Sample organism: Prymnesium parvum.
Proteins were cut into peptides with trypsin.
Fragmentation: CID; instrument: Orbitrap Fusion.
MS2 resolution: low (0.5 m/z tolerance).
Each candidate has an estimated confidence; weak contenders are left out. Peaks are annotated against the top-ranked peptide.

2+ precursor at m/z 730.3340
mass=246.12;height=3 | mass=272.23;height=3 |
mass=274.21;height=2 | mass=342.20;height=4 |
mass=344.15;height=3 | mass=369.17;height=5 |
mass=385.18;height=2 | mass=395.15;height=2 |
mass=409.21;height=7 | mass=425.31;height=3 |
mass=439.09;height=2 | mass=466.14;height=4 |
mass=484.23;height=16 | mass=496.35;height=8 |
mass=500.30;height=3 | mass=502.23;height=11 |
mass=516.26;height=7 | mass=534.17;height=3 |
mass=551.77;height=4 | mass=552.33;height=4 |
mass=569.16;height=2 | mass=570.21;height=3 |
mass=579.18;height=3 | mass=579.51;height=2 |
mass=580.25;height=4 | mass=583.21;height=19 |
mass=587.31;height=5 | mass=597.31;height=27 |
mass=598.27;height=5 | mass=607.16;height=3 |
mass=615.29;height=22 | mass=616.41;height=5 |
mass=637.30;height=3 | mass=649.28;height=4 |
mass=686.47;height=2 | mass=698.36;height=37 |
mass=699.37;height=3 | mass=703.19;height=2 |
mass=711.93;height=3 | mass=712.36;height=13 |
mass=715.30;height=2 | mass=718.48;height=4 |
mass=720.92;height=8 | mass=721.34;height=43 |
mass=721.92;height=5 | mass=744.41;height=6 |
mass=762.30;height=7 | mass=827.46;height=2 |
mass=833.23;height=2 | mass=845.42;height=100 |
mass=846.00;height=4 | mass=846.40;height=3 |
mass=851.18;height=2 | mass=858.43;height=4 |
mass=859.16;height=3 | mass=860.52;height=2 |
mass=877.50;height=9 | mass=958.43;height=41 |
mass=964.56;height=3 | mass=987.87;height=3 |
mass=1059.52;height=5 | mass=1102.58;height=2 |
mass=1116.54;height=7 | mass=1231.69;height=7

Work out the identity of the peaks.
y2 = 246.12, b3 = 344.15, y3 = 409.21, b5-H2O = 484.23, y4 = 496.35, b5 = 502.23, y5 = 583.21, a6 = 587.31, b6-H2O = 597.31, b6-H2O isotope = 598.27, b6 = 615.29, y6 = 698.36, y6 isotope = 699.37, p-H2O^2+ = 721.34, b7-H2O = 744.41, b7 = 762.30, y7-H2O = 827.46, y7 = 845.42, b8 = 877.50, y8 = 958.43, b9 = 964.56, y9 = 1059.52, y10 = 1116.54, y11 = 1231.69

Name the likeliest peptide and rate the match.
{"LDDGTIFDSSYAR": 0.99}

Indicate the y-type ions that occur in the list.
y2, y3, y4, y5, y6, y7, y8, y9, y10 and y11.

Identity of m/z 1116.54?
mz=1116.54; ion=y10; description=the last 10 residues (GTIFDSSYAR), charge 1+

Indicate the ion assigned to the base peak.
The ion at m/z 845.42 is y7, corresponding to the last 7 residues (FDSSYAR), charge 1+.